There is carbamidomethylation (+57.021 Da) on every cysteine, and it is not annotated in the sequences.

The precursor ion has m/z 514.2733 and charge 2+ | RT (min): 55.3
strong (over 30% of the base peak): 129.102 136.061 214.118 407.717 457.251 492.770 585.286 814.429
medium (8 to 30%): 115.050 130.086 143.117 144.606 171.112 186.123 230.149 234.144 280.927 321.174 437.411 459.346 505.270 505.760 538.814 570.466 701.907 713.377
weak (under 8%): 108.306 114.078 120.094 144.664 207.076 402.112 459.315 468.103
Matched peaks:
234.14,y2 +SK
321.17,y3 +S
585.29,y5 +YT
713.38,y6 +K
814.43,y7 +T
407.72,y7^2
457.25,y8^2 +V
115.05,b1 +[Carbamyl]-A
214.12,b2 +V
129.10,y1-H2O
130.09,y1-NH3
186.12,a2
505.27,precursor-H2O^2
505.76,precursor-NH3^2
230.15,internal-TK
Peptide call: [Carbamyl]-AVTKYTSSK (prob. 99%)
Formula: C44H74N12O16; Calculated monoisotopic mass: 1026.5346 Da; Mass error: -2.5 ppm; Intensity explained: 54%; Bonds covered: 6 of 8; Measured neutral mass: 1026.532 Da; Order not shown by the fragments: Y5-T6, S8-K9

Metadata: The sample was sourced from Homo sapiens. The sample: strain: K562; material: nuclei; treatment: none (non-crosslinked control); extract: serial poly(A) RNA interactome capture; method: nanoLC-MS/MS Q Exactive Plus, data-dependent; fraction: strong anion exchange pH 4. Proteins were cut into peptides with trypsin. Fragment ions were generated by HCD.